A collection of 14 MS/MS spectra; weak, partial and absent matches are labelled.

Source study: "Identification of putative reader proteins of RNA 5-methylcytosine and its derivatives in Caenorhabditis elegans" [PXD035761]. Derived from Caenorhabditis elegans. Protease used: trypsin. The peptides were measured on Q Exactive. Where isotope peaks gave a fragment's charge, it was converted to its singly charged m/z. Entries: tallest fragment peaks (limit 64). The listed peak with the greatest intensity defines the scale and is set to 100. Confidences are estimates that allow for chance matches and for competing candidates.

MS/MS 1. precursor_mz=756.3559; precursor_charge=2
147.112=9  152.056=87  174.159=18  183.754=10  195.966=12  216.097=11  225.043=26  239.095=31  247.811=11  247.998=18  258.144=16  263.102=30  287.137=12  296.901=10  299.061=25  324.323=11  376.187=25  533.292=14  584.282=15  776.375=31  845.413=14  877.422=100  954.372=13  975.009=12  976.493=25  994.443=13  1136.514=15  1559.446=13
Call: FDIC(cam)VTGAN(deam)GSIEK
Probability correct: 0.95
Peaks accounted for: 877.422 -> y9, 776.375 -> y8, 263.102 -> b2, 976.493 -> y10, 376.187 -> b3, 258.144 -> y2-H2O, 1136.514 -> y11, 533.292 -> y5, 147.112 -> y1

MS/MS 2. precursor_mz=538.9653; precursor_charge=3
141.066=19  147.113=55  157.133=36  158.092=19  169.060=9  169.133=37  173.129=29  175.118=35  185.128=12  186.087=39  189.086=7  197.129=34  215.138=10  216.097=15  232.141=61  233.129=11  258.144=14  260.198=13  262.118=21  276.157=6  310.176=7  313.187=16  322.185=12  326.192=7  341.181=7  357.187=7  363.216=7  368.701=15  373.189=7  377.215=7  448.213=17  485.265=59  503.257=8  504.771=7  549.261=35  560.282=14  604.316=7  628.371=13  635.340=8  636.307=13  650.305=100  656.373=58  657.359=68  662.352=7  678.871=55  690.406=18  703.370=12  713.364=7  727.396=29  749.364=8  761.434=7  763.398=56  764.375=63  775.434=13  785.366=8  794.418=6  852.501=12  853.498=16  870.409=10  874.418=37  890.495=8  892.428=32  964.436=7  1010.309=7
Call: (cam)-TVNKGVPVLTTTDGR
Probability correct: 0.60
Alternatives: TVNK(cam)GVPVLTTTDGR (0.05)
Peaks accounted for, assuming the first: 650.305 -> y6, 232.141 -> y2, 656.373 -> b6, 763.398 -> y7, 175.118 -> y1, 549.261 -> y5, 158.092 -> y1-NH3, 448.213 -> y4, 368.701 -> b7-NH3 2+, 216.097 -> y4-NH3 2+, 258.144 -> b2, 852.501 -> b8, 377.215 -> b7 2+, 373.189 -> y7-H2O 2+

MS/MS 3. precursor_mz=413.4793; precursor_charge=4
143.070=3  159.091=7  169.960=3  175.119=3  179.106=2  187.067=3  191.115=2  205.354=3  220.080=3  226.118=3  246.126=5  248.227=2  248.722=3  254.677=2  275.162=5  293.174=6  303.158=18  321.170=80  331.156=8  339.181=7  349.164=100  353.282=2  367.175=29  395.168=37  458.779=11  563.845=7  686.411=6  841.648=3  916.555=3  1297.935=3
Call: YSC(cam)LPIHIQHLLR isolated at M+1
Probability correct: 0.55
Peaks accounted for: 458.779 -> y7 2+, 563.845 -> y9 2+, 916.555 -> y7, 175.119 -> y1

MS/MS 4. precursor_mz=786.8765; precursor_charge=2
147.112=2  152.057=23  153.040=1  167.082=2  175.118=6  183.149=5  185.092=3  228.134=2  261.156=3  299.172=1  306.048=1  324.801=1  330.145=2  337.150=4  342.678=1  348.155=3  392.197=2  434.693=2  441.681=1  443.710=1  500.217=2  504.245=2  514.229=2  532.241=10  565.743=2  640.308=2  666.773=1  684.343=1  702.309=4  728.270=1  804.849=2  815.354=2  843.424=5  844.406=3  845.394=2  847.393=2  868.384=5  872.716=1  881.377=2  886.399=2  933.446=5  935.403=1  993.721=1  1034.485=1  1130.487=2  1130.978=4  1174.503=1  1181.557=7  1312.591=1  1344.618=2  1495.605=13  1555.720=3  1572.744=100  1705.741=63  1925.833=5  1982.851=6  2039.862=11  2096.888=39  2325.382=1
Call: RYEQQLN(deam)TFMNK
Probability correct: 0.35
Alternatives: RYEQ(deam)QLNTFMNK (0.20); RYEQQ(deam)LNTFMNK (0.15)
Peaks accounted for, assuming the first: 1572.744 -> precursor, 1181.557 -> b9, 933.446 -> b7, 261.156 -> y2, 640.308 -> y5, 147.112 -> y1, 392.197 -> y3, 1312.591 -> b10, 1034.485 -> b8

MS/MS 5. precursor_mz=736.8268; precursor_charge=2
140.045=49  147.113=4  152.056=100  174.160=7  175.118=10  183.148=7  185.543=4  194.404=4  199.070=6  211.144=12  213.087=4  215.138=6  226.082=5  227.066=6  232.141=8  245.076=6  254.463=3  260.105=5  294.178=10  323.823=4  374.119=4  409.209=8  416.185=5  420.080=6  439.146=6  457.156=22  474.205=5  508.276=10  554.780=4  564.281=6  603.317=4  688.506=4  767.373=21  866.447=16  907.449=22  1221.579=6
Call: EDETMVC(cam)VVDFK isolated at M+1
Probability correct: 0.99
Peaks accounted for: 457.156 -> b4-H2O, 767.373 -> y6, 866.447 -> y7, 508.276 -> y4, 294.178 -> y2, 409.209 -> y3, 245.076 -> b2, 227.066 -> b2-H2O, 374.119 -> b3, 147.113 -> y1

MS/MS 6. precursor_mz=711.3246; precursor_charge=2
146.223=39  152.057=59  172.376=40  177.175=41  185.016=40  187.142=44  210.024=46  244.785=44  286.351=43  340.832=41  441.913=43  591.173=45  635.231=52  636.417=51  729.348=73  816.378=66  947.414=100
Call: GSSEIMSPEDVNR isolated at M+1
Probability correct: 0.85
Peaks accounted for: 947.414 -> y8, 729.348 -> y6, 816.378 -> y7

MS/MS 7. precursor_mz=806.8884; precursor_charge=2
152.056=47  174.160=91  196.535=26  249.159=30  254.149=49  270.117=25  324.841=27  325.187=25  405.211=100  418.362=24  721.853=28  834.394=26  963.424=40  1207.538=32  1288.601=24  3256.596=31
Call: IYQMIENDEELSK isolated at M+1
Probability correct: 0.70
Peaks accounted for: 405.211 -> b3, 963.424 -> y8, 1207.538 -> y10, 249.159 -> a2, 834.394 -> y7

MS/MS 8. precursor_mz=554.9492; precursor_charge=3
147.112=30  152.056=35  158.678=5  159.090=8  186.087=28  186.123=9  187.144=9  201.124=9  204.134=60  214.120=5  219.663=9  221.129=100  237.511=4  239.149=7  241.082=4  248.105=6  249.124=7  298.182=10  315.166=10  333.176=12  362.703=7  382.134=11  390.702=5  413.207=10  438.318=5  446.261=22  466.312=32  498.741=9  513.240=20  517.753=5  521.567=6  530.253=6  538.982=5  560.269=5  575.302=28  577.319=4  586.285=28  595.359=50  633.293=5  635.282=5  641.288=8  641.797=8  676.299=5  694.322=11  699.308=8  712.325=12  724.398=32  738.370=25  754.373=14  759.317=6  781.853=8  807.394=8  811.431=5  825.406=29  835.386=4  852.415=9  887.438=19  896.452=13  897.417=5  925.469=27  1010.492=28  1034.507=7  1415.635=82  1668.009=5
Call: (+26)-VRALEESNYELEGK
Probability correct: 0.60
Peaks accounted for: 204.134 -> y2, 595.359 -> b5, 724.398 -> b6, 466.312 -> b4, 147.112 -> y1, 575.302 -> y5, 925.469 -> b8, 738.370 -> y6, 446.261 -> y4, 333.176 -> y3, 298.182 -> b5 2+, 315.166 -> y3-H2O, 186.123 -> y2-H2O, 852.415 -> y7, 362.703 -> b6 2+, 811.431 -> b7, 438.318 -> a4, 835.386 -> y7-NH3

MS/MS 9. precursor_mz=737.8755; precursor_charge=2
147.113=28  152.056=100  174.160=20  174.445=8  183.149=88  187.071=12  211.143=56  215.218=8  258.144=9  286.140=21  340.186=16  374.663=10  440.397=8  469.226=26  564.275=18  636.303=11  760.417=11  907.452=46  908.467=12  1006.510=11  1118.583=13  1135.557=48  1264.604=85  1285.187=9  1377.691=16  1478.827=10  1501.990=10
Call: PIELYQQWNQR
Probability correct: 0.45
Peaks accounted for: 183.149 -> a2, 1264.604 -> y9, 211.143 -> b2, 1135.557 -> y8, 340.186 -> b3, 1377.691 -> y10

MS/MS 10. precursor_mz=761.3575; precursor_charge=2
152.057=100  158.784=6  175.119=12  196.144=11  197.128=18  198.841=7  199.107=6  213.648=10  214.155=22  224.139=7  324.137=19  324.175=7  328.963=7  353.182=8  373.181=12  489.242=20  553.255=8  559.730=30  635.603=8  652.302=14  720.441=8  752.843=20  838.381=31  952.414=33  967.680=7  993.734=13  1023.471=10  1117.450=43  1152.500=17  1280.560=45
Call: QLQEANWYANER
Probability correct: 0.99
Specificity: one end was not made by the enzyme
Peaks accounted for: 1280.560 -> y10, 952.414 -> y7, 838.381 -> y6, 214.155 -> a2, 752.843 -> precursor-NH3 2+, 489.242 -> y4, 1152.500 -> y9, 652.302 -> y5, 175.119 -> y1, 1023.471 -> y8, 553.255 -> b5-NH3, 353.182 -> b3-NH3, 224.139 -> b2-H2O

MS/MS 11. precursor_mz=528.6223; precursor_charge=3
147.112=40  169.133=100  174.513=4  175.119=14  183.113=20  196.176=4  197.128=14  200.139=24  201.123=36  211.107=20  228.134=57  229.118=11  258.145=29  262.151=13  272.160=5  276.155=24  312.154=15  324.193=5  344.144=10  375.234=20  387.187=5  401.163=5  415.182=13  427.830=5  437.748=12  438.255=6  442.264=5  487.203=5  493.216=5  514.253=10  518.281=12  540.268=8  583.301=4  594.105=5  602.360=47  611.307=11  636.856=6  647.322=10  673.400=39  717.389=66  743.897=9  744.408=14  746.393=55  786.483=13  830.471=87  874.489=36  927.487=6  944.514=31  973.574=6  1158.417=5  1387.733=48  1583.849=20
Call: PVDLDAVKVELEEK
Probability correct: 0.99
Peaks accounted for: 169.133 -> a2, 746.393 -> y6, 1387.733 -> y12, 147.112 -> y1, 201.123 -> DL-CO internal, 874.489 -> y7, 258.145 -> y2-H2O, 276.155 -> y2, 1583.849 -> precursor, 312.154 -> b3, 197.128 -> b2, 415.182 -> DLDA internal, 518.281 -> y4, 437.748 -> y7 2+, 611.307 -> b6, 229.118 -> DL internal, 647.322 -> y5, 344.144 -> DLD internal, 743.897 -> y13 2+, 540.268 -> b5, 636.856 -> y11 2+, 387.187 -> y3-H2O

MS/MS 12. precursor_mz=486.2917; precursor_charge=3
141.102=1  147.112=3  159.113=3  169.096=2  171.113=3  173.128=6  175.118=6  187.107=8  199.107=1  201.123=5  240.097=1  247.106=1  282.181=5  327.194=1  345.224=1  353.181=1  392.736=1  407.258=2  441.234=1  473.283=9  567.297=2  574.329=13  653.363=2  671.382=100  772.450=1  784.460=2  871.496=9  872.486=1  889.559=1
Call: GNKALVSLPTGAGIR isolated at M+3
Probability correct: 0.99
Peaks accounted for: 671.382 -> y7, 574.329 -> y6, 473.283 -> y5, 871.496 -> y9, 187.107 -> VS internal, 173.128 -> SL-CO internal, 175.118 -> y1, 201.123 -> SL internal, 171.113 -> GI internal, 159.113 -> VS-CO internal, 653.363 -> b7-NH3, 784.460 -> y8, 169.096 -> VS-H2O internal, 345.224 -> y3, 199.107 -> PT internal, 392.736 -> y8 2+

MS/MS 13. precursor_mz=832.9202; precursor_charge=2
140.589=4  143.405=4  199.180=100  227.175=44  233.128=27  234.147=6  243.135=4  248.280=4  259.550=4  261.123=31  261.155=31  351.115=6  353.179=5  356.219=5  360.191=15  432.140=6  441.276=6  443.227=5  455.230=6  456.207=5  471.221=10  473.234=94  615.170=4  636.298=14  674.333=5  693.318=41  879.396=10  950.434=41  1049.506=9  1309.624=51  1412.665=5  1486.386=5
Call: IIEPYVAWGYPN(deam)NK
Probability correct: 0.90
Peaks accounted for: 199.180 -> a2, 473.234 -> y4, 1309.624 -> y11, 227.175 -> b2, 950.434 -> y8, 693.318 -> y6, 261.155 -> y2, 261.123 -> PY internal, 233.128 -> PY-CO internal, 360.191 -> PYV internal, 636.298 -> y5, 879.396 -> y7, 1049.506 -> y9, 674.333 -> PYVAWG internal, 456.207 -> y4-NH3, 356.219 -> b3, 243.135 -> IE internal

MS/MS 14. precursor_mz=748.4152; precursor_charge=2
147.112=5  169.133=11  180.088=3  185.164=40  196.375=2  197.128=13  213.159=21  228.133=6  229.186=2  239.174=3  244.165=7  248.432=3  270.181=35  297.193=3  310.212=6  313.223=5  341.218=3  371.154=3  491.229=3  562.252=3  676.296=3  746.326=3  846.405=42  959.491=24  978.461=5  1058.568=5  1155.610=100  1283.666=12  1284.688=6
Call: LVGAPVIGLNDSGGAR
Probability correct: 0.99
Specificity: one end was not made by the enzyme
Peaks accounted for: 1155.610 -> y12, 846.405 -> y9, 185.164 -> a2, 270.181 -> b3, 959.491 -> y10, 213.159 -> b2, 197.128 -> PV internal, 1283.666 -> y14, 169.133 -> PV-CO internal, 310.212 -> PVI internal, 228.133 -> LN internal, 313.223 -> a4, 1058.568 -> y11, 562.252 -> y6, 676.296 -> y7, 341.218 -> b4